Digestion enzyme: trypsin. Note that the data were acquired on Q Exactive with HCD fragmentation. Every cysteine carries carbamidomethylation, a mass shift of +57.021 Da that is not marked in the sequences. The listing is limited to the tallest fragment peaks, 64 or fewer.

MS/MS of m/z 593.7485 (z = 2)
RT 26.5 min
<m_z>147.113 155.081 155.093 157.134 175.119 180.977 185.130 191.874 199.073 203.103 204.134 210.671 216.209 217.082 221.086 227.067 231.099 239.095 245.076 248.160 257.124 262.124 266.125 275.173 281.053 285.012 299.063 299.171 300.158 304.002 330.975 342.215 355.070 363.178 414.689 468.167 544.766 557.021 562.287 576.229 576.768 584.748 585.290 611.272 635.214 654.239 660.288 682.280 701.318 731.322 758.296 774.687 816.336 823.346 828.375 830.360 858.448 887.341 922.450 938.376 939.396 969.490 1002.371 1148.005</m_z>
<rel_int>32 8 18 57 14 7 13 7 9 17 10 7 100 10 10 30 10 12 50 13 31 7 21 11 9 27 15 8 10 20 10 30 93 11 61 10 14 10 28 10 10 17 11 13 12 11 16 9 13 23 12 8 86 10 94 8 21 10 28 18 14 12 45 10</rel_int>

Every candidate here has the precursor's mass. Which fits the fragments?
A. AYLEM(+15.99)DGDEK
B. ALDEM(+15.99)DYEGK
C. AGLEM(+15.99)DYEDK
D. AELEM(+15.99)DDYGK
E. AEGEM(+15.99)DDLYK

ALDEM(+15.99)DYEGK, choice B. Match counts for b and y ions: 1 for A, 9 for B, 1 for C, 2 for D and 1 for E.

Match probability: 99%
Fragment annotation:
ion	m/z
y(1)	147.11
y(2)	204.13
y(5)	611.27
y(6)	758.30
y(7)	887.34
y(8)	1002.37
b(2)	185.13
b(3)	300.16
b(5)	576.23
y(7)-CH4SO	823.35
y(8)-CH4SO	938.38
a(2)	157.13
parent-H2O 2+	584.75